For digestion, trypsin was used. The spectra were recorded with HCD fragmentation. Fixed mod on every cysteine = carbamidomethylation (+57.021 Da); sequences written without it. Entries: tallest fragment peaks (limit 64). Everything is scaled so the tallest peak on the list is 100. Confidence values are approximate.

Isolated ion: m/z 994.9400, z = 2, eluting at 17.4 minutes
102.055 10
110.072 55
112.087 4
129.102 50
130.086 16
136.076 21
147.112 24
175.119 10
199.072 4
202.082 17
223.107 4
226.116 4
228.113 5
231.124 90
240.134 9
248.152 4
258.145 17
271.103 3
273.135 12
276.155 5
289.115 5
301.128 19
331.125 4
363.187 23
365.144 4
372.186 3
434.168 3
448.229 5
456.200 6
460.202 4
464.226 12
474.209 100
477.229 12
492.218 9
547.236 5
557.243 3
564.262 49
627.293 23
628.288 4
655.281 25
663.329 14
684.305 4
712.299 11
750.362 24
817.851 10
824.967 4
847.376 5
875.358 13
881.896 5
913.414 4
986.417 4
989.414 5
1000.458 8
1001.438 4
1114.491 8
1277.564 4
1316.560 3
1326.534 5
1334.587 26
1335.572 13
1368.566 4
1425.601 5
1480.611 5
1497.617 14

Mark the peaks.
147.112 is y1 +K, 276.155 is y2 +E, 363.187 is y3 +S, 477.229 is y4 +N, 564.262 is y5 +S, 663.329 is y6 +V, 750.362 is y7 +S, 913.414 is y8 +Y, 1000.458 is y9 +S, 1114.491 is y10 +N, 1277.564 is y11 +Y, 1334.587 is y12 +G, 817.851 is y14^2 +HY, 881.896 is y15^2 +K, 492.218 is b4, 655.281 is b5 +Y, 712.299 is b6 +G, 875.358 is b7 +Y, 989.414 is b8 +N, 1326.534 is b11 +SYS, 1425.601 is b12 +V, 129.102 is y1-18, 130.086 is y1-17, 258.145 is y2-18, 460.202 is y4-17, 547.236 is y5-17, 1316.560 is y12-18, 1480.611 is y13-17, 474.209 is b4-18, 199.072 is a2, 464.226 is a4, 684.305 is a6, 847.376 is a7, 986.417 is parent-17^2, 202.082 is int NS, 271.103 is int SNS-18, 273.135 is int HY-28, 289.115 is int SNS, 301.128 is int HY, 331.125 is int NSE, 365.144 is int YNS, 102.055 is E immonium, 110.072 is H immonium, 136.076 is Y immonium

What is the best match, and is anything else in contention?
[-17.0265]-QDKHYGYNSYSVSNSEK
Confidence: near certain, 99%